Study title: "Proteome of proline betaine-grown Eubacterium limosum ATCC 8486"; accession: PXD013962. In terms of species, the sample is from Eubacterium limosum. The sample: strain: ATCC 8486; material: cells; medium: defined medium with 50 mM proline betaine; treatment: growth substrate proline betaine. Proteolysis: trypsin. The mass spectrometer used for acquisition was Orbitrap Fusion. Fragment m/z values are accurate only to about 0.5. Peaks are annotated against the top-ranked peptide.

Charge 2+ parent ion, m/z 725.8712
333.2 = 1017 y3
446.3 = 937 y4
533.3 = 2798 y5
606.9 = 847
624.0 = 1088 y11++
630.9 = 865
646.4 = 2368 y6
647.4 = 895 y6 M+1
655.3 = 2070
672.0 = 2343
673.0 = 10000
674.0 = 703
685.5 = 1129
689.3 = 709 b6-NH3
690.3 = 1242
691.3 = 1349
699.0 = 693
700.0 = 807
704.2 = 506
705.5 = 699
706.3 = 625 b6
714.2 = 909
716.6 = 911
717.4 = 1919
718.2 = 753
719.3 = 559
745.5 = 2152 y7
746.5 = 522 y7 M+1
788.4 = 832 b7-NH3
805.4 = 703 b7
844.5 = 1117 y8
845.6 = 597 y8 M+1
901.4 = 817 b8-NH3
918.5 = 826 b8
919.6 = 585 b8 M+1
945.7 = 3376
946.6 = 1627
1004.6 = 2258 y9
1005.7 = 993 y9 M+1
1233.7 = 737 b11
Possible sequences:
1. FGNQC[Carbamidomethyl]VVLSIDAK: confident
Modified residues: carbamidomethylation on C5
Formula: C63H103N17O20S
Calculated monoisotopic mass: 1449.7286 Da
Bond coverage: 9 of 12
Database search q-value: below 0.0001
Protein match: Imidazole glycerol phosphate synthase subunit HisF (hisF, A0ABT5US63)
Location: 120-132
Organism: Eubacterium limosum
Order not shown by the fragments: F1-G2, N3-Q4, A12-K13